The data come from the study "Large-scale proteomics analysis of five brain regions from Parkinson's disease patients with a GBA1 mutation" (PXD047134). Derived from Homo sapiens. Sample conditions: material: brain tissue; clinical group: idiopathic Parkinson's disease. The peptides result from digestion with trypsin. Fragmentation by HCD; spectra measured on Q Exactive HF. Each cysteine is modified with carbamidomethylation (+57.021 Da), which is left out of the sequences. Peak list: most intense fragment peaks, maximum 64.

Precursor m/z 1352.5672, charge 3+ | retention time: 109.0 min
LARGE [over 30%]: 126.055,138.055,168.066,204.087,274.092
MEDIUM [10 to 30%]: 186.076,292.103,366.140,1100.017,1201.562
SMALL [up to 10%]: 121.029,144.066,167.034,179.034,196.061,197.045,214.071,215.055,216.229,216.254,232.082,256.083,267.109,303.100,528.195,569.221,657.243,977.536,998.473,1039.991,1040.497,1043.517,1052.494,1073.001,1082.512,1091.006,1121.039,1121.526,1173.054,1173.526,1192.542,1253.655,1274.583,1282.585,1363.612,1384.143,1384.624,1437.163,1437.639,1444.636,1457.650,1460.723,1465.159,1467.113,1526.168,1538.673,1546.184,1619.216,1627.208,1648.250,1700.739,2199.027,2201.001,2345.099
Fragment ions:
138.055	ox HexNAc fragment
144.066	ox HexNAc fragment
168.066	ox HexNAc-2H2O
186.076	ox HexNAc-H2O
204.087	ox HexNAc
267.109	b_2
274.092	ox NeuAc-H2O
292.103	ox NeuAc
366.140	ox HexHexNAc
528.195	ox Hex2HexNAc
569.221	b_5
657.243	ox HexHexNAcNeuAc
998.473	Y0^2+
1043.517	y_8
1100.017	Y1^2+
1173.054	Y1+Fuc^2+
1201.562	Y2^2+
1253.655	y_10
1274.583	Y2+Fuc^2+
1282.585	Y3^2+
1363.612	Y4^2+
1444.636	Y5^2+
2199.027	Y1
2345.099	Y1+Fuc
Plausible peptides:
#1 HEN[Glycan:HexNAc4Hex5Fuc1NeuAc1]TSSSPIQYEFSLTR (confidence 0.90)
Modifications: an N-glycan of composition HexNAc4Hex5Fuc1NeuAc1 on N3
Formula: C165H259N29O88
Monoisotopic mass: 4054.6683 Da
Error: +2.8 ppm
From protein: Thy-1 membrane glycoprotein (THY1, P04216)
Species: Homo sapiens
Order not shown by the fragments: H1-E2, N3-S5, P8-I9, Q10-R17